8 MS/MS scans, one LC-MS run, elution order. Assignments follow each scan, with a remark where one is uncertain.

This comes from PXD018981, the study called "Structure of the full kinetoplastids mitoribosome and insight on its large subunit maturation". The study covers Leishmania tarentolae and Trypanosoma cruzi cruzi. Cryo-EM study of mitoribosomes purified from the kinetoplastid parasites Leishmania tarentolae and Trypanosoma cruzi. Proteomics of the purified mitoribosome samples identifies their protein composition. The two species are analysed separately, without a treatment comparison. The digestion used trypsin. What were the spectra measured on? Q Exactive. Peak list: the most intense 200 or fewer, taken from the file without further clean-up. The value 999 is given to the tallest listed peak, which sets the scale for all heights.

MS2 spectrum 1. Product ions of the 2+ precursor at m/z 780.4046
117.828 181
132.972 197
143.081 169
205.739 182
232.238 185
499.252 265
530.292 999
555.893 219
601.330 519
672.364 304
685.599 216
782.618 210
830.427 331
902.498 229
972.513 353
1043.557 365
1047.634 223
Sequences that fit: {"AAATTTAAASAAAPTNAK": "probable, 90%"}
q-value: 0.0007 | Cleavage: one end was not made by the enzyme | Order not shown by the fragments: A3-T6, S10-A11, P14-K18
Peak identities: 530.292: y5, 601.330: y6, 672.364: y7, 830.427: y9, 972.513: y11, 1043.557: y12, 143.081: b2, 499.252: b6-H2O

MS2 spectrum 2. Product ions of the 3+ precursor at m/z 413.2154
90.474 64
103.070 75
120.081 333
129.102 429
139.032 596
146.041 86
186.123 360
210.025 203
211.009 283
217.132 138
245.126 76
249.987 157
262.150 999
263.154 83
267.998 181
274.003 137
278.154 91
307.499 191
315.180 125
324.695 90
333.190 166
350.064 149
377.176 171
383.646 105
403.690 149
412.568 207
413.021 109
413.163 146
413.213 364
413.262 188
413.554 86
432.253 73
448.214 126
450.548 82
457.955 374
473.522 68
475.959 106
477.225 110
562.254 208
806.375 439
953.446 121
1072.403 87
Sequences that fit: {"VGKFPFNAN(+0.98)SR": "secure, 99%"}
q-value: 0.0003 | Order not shown by the fragments: V1-K3, P5-F6, S10-R11
Peak identities: 262.150: y2, 377.176: y3, 448.214: y4, 562.254: y5, 806.375: y7, 403.690: y7++, 953.446: y8, 477.225: y8++, 432.253: b4, 245.126: y2-NH3, 129.102: a2, 413.213: prec+++, 186.123: internal GK, 333.190: internal GKF, 120.081: F immonium, 263.154: y2 13C

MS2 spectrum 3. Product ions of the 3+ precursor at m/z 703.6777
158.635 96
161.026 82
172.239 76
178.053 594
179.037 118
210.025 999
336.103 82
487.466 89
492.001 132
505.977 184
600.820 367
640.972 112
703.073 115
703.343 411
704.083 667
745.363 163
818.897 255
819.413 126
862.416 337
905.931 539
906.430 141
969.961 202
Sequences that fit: {"VAQSSFSSN(+0.98)GEVPETLRGSR": "probable, 90%"}
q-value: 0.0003 | Order not shown by the fragments: V1-A2, S7-N9, G10-R20
Peak identities: 600.820: y11++, 745.363: y14++, 818.897: y15++, 862.416: y16++, 905.931: y17++, 969.961: y18++, 906.430: y17++ 13C

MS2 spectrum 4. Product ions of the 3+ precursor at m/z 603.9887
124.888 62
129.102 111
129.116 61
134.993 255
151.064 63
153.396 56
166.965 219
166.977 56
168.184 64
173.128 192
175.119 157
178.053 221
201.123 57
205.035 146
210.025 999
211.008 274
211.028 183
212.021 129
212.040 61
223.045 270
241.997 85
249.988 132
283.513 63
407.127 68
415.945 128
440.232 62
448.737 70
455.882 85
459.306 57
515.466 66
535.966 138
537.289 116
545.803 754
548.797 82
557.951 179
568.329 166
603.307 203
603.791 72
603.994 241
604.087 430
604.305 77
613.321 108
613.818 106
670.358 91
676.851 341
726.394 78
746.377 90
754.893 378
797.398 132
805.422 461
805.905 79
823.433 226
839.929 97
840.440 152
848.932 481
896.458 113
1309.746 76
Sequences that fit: {"ISTGVFDHLPFQHRR": "secure, 99%"}
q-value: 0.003 | Cleavage: one end was not made by the enzyme | Order not shown by the fragments: F6-D7, H8-R14
Peak identities: 175.119: y1, 545.803: y8++, 676.851: y10++, 726.394: y11++, 754.893: y12++, 805.422: y13++, 848.932: y14++, 201.123: b2, 823.433: y6-NH3, 537.289: y8-NH3++, 746.377: y12-NH3++, 839.929: y14-H2O++, 173.128: a2

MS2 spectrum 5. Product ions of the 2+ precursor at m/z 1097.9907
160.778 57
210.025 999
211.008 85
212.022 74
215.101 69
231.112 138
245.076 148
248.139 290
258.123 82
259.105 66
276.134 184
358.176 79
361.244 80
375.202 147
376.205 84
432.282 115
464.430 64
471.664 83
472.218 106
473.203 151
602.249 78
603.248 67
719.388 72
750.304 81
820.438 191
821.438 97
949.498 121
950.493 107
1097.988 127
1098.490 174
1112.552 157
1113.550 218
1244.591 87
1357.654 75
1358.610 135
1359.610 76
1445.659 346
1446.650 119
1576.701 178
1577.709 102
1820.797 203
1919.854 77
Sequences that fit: {"QFVDEMSN(+0.98)MYETGTEATLK": "uncertain, 55%", "QFVDEMSNMYETGTEATLK via the M+1 peak": "outside chance, 30%"}
Either deamidation, or the instrument picked a heavier isotope.
Peak identities (best match): 361.244: y3, 432.282: y4, 719.388: y7, 820.438: y8, 949.498: y9, 1112.552: y10, 1358.610: y12, 1445.659: y13, 1576.701: y14, 1919.854: y17, 276.134: b2, 375.202: b3, 750.304: b6, 258.123: b2-H2O, 259.105: b2-NH3, 358.176: b3-NH3, 472.218: b4-H2O, 473.203: b4-NH3, 602.249: b5-NH3, 248.139: a2, 215.101: internal VD, 245.076: internal DE, 821.438: y8 13C, 950.493: y9 13C, 1113.550: y10 13C, 1359.610: y12 13C, 1577.709: y14 13C

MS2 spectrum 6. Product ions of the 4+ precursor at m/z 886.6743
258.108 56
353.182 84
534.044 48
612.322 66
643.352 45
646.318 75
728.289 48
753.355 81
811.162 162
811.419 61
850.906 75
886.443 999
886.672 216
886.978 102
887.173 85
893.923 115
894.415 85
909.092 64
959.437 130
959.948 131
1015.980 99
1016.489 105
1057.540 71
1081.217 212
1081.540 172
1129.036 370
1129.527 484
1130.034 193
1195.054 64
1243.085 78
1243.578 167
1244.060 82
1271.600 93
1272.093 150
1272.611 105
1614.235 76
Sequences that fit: {"EQLQFPGTVGPMPEIMSATGRPAESYTEAYGAR via the M+2 peak": "probable, 90%"}
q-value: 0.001 | Order not shown by the fragments: E1-Q2, L3-F5, P6-V9, P11-M12, P13-E14, S17-R33
Peak identities: 893.923: y17++, 959.437: y18++, 1015.980: y19++, 1129.036: y21++, 1243.085: y23++, 1271.600: y24++, 258.108: b2, 646.318: b5, 1057.540: b10, 353.182: b3-H2O, 1016.489: y19++ 13C, 1243.578: y23++ 13C, 1272.093: y24++ 13C

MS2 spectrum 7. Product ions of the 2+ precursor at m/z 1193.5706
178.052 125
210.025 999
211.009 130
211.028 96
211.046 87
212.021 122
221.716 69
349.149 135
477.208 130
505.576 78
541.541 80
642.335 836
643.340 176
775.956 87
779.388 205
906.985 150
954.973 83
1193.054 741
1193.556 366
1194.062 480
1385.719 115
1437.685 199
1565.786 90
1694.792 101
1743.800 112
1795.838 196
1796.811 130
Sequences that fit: {"NAYQITEQGVEELMHPPSWR via the M+1 peak": "probable, 90%"}
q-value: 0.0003 | Order not shown by the fragments: N1-Y3, E7-Q8, G9-M14, P16-R20
Peak identities: 642.335: y5, 779.388: y6, 1437.685: y12, 1694.792: y14, 1795.838: y15, 954.973: y16++, 349.149: b3, 477.208: b4, 1743.800: b15, 643.340: y5 13C

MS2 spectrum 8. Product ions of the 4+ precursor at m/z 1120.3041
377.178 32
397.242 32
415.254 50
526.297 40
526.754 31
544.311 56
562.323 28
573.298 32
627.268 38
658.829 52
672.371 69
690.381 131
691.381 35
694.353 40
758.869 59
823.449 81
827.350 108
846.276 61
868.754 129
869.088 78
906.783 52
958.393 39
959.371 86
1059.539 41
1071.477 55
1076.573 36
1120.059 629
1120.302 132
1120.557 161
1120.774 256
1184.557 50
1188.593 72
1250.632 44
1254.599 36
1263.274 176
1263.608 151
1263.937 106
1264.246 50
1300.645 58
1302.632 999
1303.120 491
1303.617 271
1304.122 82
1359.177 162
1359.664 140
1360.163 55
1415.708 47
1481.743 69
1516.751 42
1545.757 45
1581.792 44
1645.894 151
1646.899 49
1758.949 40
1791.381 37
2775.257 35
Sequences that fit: {"VTLTFQPASENQAEMLLPMEEDEDIPKAVETGVEMSTLRK via the M+1 peak": "probable, 90%"}
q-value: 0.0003 | From protein: Transketolase-like pyrimidine-binding domain-containing protein (ECC02_003655, A0A7J6YAD1) | Order not shown by the fragments: V1-T4, P7-N11, Q12-A13, E14-M15, P18-E21, D22-I25, P26-V29, E30-K40
Peak identities: 1250.632: y11, 1645.894: y15, 823.449: y15++, 1059.539: y19++, 1302.632: y23++, 868.754: y23+++, 1359.177: y24++, 1415.708: y25++, 1545.757: y27++, 1263.274: y34+++, 415.254: b4, 562.323: b5, 690.381: b6, 1188.593: b11, 397.242: b4-H2O, 544.311: b5-H2O, 672.371: b6-H2O, 627.268: internal PASENQ, 691.381: b6 13C, 869.088: y23+++ 13C, 1263.608: y34+++ 13C, 1263.937: y34+++ 13C2, 1646.899: y15 13C